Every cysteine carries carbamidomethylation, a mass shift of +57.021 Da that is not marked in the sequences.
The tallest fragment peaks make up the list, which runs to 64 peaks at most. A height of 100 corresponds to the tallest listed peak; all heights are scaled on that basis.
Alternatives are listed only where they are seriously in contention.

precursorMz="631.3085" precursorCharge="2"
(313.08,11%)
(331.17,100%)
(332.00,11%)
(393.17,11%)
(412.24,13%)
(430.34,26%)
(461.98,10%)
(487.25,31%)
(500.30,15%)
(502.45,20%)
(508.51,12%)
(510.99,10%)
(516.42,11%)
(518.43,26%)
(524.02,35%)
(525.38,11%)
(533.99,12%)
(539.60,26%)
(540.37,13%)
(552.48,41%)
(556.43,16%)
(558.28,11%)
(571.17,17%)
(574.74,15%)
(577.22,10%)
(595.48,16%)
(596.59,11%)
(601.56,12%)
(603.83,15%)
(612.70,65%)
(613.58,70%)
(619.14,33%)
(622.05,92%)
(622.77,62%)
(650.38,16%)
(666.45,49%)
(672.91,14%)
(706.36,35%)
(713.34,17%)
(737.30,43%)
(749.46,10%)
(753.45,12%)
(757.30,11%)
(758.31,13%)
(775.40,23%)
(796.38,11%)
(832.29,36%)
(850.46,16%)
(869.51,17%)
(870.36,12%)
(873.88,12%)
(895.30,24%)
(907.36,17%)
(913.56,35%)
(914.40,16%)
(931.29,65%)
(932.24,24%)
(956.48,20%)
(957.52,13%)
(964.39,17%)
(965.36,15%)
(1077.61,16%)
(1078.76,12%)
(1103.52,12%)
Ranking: {"ASFSYEFVPSK": 0.99}
Chemical formula: C60H84N12O18 | Calculated mass: 1260.6027 Da | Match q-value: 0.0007 | Protein: Galactose oxidase (KP509_20G073300, A0A8T2SGC3) | Residues: 192-202 | Residues whose order the peaks leave open: A1-S2, P9-K11
Peak identities: y3 = 331.17 | y4 = 430.34 | y5 = 577.22 | y6 = 706.36 | y7 = 869.51 | y8 = 956.48 | y9 = 1103.52 | y9++ = 552.48 | b4 = 393.17 | b5 = 556.43 | b7 = 832.29 | b8 = 931.29 | y4-H2O = 412.24 | parent-H2O++ = 622.05 | y7 isotope = 870.36 | b8 isotope = 932.24 | y8 isotope = 957.52

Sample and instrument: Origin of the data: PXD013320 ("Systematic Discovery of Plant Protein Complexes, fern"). Species of origin: Ceratopteris richardii. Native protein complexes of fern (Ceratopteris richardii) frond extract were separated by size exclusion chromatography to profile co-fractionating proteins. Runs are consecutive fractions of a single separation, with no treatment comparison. Digestion protease: trypsin. MS used: Orbitrap Fusion. Fragment masses are of low resolution, good to about 0.5 m/z.